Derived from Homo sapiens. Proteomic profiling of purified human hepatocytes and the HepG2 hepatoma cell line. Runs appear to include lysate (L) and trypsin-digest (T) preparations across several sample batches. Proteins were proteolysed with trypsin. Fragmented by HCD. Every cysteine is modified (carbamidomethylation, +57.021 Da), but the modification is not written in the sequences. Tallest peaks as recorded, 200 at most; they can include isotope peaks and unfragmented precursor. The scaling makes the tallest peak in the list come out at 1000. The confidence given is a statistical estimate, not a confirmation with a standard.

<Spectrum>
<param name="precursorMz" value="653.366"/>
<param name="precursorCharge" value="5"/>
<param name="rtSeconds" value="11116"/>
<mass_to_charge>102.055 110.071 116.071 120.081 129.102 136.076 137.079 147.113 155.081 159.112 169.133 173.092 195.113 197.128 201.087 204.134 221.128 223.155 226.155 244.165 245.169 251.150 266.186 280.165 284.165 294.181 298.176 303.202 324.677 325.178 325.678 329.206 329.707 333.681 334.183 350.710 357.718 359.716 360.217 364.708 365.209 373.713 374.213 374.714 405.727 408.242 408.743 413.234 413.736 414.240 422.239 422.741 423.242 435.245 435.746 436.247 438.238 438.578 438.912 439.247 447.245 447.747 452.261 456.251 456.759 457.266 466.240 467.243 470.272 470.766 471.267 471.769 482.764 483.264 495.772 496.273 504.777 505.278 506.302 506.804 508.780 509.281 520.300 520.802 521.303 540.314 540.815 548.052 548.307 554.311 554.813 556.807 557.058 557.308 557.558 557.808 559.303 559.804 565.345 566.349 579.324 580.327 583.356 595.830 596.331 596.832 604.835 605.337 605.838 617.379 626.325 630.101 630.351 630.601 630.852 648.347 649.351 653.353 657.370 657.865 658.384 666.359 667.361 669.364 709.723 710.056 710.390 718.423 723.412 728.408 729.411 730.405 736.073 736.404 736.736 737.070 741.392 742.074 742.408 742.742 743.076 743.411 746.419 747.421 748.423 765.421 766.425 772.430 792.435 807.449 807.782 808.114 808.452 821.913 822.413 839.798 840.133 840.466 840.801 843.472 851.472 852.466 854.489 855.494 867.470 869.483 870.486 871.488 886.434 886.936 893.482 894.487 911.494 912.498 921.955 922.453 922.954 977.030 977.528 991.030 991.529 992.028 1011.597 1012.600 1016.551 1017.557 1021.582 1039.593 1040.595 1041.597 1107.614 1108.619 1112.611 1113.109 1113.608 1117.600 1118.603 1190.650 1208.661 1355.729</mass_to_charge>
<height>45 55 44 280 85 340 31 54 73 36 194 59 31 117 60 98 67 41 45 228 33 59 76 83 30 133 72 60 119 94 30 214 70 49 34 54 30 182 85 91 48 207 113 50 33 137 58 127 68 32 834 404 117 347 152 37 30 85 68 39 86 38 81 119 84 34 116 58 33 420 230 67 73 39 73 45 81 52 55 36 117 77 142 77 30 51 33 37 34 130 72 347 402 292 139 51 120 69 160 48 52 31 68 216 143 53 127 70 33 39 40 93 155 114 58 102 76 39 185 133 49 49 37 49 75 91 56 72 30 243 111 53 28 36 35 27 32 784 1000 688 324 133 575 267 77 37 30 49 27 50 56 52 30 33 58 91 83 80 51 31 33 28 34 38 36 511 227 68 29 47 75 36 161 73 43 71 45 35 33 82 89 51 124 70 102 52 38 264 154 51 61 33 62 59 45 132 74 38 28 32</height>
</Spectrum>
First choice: EALRLYPPVPGIGRELSTPVTFPDGRSLPK
Estimated probability: 99%
Elemental formula: C149H240N40O42
Calculated mass: 3261.7874 Da
Matched intensity: 64%
Cleavages seen: 16 of 29
Measured neutral mass: 3261.794 Da
Residues the ladder does not order: E1-A2, L3-R4, G11-T18, P19-V20, G25-L28
Labelled peaks: a1 = 102.06, imm F = 120.08, y1-18 = 129.10, imm Y = 136.08, imm Y M+1 = 137.08, y1 = 147.11, int(PG) = 155.08, int(PV-28) = 169.13, a2 = 173.09, int(PP) = 195.11, int(PV) = 197.13, b2 = 201.09, y2-18 = 226.16, y2 = 244.17, y2 M+1 = 245.17, int(TPV-18) = 280.17, int(PPV) = 294.18, int(TPV) = 298.18, y6^2 = 329.21, y6^2 M+1 = 329.71, b6-18^2 = 364.71, b6-18^2 M+1 = 365.21, b6^2 = 373.71, b6^2 M+1 = 374.21, b6^2 M+2 = 374.71, b7-18^2 = 413.23, b7-18^2 M+1 = 413.74, b7-18^2 M+2 = 414.24, b7^2 = 422.24, b7^2 M+1 = 422.74, b7^2 M+2 = 423.24, y8^2 = 435.25, y8^2 M+1 = 435.75, y8^2 M+2 = 436.25, y12^3 = 438.58, y12^3 M+1 = 438.91, y12^3 M+2 = 439.25, b4-18 = 452.26, b4 = 470.27, b8^2 = 470.77, b8^2 M+1 = 471.27, b8^2 M+2 = 471.77, y9^2 = 508.78, y9^2 M+1 = 509.28, b9^2 = 520.30, b9^2 M+1 = 520.80, b9^2 M+2 = 521.30, y10^2 = 559.30, y10^2 M+1 = 559.80, b5-18 = 565.35, b5-18 M+1 = 566.35, b5 = 583.36, int(PDGRSL) = 626.33, y20^3 = 709.72, y20^3 M+1 = 710.06, y20^3 M+2 = 710.39, a6 = 718.42, b6-18 = 728.41, b6-18 M+1 = 729.41, y21^3 = 742.07, y21^3 M+1 = 742.41, y21^3 M+2 = 742.74, y21^3 M+3 = 743.08, b6 = 746.42, b6 M+1 = 747.42, b6 M+2 = 748.42, y7 = 772.43, y23^3 = 807.45, y23^3 M+1 = 807.78, y23^3 M+2 = 808.11, y23^3 M+3 = 808.45, y24^3 = 839.80, y24^3 M+1 = 840.13, y24^3 M+2 = 840.47, y24^3 M+3 = 840.80, b7 = 843.47, y8-18 = 851.47, y8 = 869.48, y8 M+1 = 870.49, y8 M+2 = 871.49, a9 = 1011.60, a9 M+1 = 1012.60, y9 = 1016.55, y9 M+1 = 1017.56, y28^3 = 1021.58, b9 = 1039.59, b9 M+1 = 1040.60, b9 M+2 = 1041.60, y21^2 = 1112.61, y21^2 M+1 = 1113.11, y21^2 M+2 = 1113.61, y10 = 1117.60, y10 M+1 = 1118.60